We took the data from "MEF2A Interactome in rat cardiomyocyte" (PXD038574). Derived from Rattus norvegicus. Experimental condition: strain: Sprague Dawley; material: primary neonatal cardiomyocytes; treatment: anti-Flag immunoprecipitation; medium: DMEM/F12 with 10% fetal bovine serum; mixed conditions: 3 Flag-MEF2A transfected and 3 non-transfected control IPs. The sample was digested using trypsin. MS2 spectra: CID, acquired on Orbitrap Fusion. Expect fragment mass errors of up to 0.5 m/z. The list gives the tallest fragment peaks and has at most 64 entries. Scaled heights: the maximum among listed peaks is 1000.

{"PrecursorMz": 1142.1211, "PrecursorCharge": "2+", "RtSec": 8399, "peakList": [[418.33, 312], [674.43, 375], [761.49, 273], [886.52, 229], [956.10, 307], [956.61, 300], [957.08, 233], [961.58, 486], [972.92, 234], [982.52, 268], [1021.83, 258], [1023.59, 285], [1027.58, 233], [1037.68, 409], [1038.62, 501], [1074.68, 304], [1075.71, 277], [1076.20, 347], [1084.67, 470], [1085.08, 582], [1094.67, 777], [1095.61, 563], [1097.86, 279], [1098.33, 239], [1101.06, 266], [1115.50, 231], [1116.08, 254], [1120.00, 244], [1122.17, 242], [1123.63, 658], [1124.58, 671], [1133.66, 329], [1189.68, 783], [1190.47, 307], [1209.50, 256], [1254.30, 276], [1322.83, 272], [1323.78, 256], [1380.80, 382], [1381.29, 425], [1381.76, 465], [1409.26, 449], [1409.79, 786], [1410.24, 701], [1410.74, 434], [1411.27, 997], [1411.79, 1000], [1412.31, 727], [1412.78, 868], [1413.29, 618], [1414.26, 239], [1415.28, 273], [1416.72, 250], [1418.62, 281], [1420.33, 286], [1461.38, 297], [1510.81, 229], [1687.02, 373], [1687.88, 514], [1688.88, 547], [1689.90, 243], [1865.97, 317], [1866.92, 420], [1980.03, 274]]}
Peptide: (itraq8)-ILTEAEIDAHLVALAERD [high]
Chemical formula: C93[13C]7H167N26[15N]O33; Intensity explained: 24%; Backbone bonds with an ion: 9 of 17; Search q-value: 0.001; Protein: Proteasome subunit alpha type-6 (Psma6, P60901); Protein positions: 229-246; Organism: Rattus norvegicus; Residues whose order the peaks leave open: L2-E4, A5-E6, A13-D18
Fragment ions: b8 1189.68; y10 1094.67; y10 13C 1095.61; b6 961.58; y17 13C 1866.92; y6 674.43; y17 1865.97; b1 418.33; b7 1074.68; y9 1023.59; b4 761.49; y12 1322.83; y11 1209.50; y12 13C 1323.78; y8 886.52; b11 1510.81